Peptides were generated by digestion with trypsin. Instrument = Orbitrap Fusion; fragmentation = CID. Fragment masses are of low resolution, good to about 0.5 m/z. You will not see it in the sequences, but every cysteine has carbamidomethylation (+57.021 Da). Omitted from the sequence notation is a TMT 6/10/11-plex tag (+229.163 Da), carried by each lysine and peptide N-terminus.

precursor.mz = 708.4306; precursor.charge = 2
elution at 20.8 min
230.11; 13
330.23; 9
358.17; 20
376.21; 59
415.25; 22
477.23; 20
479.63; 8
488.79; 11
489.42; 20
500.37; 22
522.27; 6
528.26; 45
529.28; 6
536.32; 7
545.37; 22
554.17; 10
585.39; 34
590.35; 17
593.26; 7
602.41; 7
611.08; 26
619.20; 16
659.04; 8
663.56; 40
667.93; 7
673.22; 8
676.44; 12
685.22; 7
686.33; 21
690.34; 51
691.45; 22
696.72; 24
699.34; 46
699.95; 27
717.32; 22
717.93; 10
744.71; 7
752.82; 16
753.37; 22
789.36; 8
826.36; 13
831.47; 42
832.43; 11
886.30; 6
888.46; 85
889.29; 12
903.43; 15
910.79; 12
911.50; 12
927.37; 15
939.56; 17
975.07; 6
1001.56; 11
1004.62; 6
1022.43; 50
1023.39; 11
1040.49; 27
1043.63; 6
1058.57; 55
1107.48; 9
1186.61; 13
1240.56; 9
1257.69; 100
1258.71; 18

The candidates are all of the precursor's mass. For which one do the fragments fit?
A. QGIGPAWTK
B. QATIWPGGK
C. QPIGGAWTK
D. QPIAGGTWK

A. Count the b and y ions that match: 14 for A, 5 for B, 8 for C and 7 for D.

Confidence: 0.99
Assignments: 888.46 is y6, 376.21 is y1, 1058.57 is y8, 1022.43 is b8-H2O, 699.34 is parent-H2O^2, 528.26 is b3, 831.47 is y5, 585.39 is b4, 1040.49 is b8, 415.25 is b2, 500.37 is a3, 753.37 is b6, 717.32 is y4-NH3, 477.23 is y2, 358.17 is b1, 939.56 is b7, 889.29 is y6+i, 911.50 is a7, 1001.56 is y7, 832.43 is y5+i, 1023.39 is b8-H2O+i, 330.23 is a1, 529.28 is b3+i